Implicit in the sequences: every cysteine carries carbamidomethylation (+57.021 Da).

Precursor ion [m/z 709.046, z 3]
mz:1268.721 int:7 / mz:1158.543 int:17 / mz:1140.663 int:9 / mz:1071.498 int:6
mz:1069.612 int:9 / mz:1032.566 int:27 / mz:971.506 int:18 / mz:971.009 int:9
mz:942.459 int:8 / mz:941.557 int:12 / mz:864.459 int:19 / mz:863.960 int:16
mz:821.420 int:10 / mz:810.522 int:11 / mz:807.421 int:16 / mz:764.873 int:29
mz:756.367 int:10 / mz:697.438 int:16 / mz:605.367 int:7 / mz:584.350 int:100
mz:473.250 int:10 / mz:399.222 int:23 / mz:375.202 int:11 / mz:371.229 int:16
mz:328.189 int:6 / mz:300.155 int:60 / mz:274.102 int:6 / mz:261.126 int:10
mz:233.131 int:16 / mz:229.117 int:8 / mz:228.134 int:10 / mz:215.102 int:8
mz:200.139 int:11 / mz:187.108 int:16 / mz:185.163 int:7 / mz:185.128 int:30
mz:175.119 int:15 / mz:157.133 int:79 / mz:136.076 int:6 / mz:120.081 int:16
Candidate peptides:
* AIDVIDETGAAQMLLPPSKR, high, 99%
PTMs: none
Monoisotopic mass: 2124.1249 Da
Explained intensity: 70%
Observed mass: 2124.116 Da
Fragment assignments:
mz:1268.721 int:7 = y12 / mz:1158.543 int:17 = ? / mz:1140.663 int:9 = y10 / mz:1071.498 int:6 = ?
mz:1069.612 int:9 = y9 / mz:1032.566 int:27 = ? / mz:971.506 int:18 = y18++ M+1 / mz:971.009 int:9 = y18++
mz:942.459 int:8 = ? / mz:941.557 int:12 = y8 / mz:864.459 int:19 = y16++ M+1 / mz:863.960 int:16 = y16++
mz:821.420 int:10 = ? / mz:810.522 int:11 = y7 / mz:807.421 int:16 = y15++ / mz:764.873 int:29 = ?
mz:756.367 int:10 = b7 / mz:697.438 int:16 = y6 / mz:605.367 int:7 = ? / mz:584.350 int:100 = y5
mz:473.250 int:10 = ? / mz:399.222 int:23 = b4 / mz:375.202 int:11 = ? / mz:371.229 int:16 = a4
mz:328.189 int:6 = ? / mz:300.155 int:60 = b3 / mz:274.102 int:6 = ? / mz:261.126 int:10 = ?
mz:233.131 int:16 = ? / mz:229.117 int:8 = internal ID / mz:228.134 int:10 = ? / mz:215.102 int:8 = internal DV
mz:200.139 int:11 = ? / mz:187.108 int:16 = internal DV-CO / mz:185.163 int:7 = ? / mz:185.128 int:30 = b2
mz:175.119 int:15 = y1 / mz:157.133 int:79 = a2 / mz:136.076 int:6 = ? / mz:120.081 int:16 = ?

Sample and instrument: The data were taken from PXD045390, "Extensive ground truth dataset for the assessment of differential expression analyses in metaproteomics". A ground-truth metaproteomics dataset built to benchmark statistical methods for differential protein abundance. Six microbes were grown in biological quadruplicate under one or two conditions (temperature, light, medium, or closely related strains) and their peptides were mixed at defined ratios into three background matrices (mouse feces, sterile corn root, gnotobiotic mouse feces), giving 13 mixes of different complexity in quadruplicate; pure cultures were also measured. The enzyme used for digestion was trypsin. Acquisition details: instrument Orbitrap Exploris 480, fragmentation HCD.